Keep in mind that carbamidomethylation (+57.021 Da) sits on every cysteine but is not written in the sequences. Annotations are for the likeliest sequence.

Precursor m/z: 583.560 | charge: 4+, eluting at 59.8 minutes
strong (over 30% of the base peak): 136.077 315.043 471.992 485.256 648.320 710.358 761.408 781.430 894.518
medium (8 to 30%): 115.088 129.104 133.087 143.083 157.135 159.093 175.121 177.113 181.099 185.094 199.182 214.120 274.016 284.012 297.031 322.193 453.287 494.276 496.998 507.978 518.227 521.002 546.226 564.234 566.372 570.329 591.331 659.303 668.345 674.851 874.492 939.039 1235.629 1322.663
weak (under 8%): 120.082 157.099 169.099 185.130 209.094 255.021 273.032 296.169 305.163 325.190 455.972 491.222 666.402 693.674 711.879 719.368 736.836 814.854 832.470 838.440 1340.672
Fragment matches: 175.121 (y1), 322.193 (y2), 485.256 (y3), 648.320 (y4), 761.408 (y5), 874.492 (y6), 1340.672 (y10), 719.368 (y11++), 668.345 (b7), 781.430 (b8), 894.518 (b9), 305.163 (y2-NH3), 1235.629 (y9-H2O), 1322.663 (y10-H2O), 710.358 (y11-H2O++), 129.104 (internal GV-CO), 157.099 (internal GV), 185.094 (internal PS), 214.120 (internal GGV), 325.190 (internal PNI), 453.287 (internal KPNI), 564.234 (internal PSYSE), 120.082 (imm(F)), 136.077 (imm(Y))
Ranked matches:
- N(deam)GGVKPNIIPSYSELIYYFR, probability 0.80
- NGGVKPN(deam)IIPSYSELIYYFR, probability 0.15
The fragments leave the site open.
From protein: Xaa-Arg dipeptidase (PM20D2, Q8IYS1); Protein positions: 257-276

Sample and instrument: Source species: Homo sapiens. Proteolysis was carried out with trypsin. Fragment ions were generated by HCD.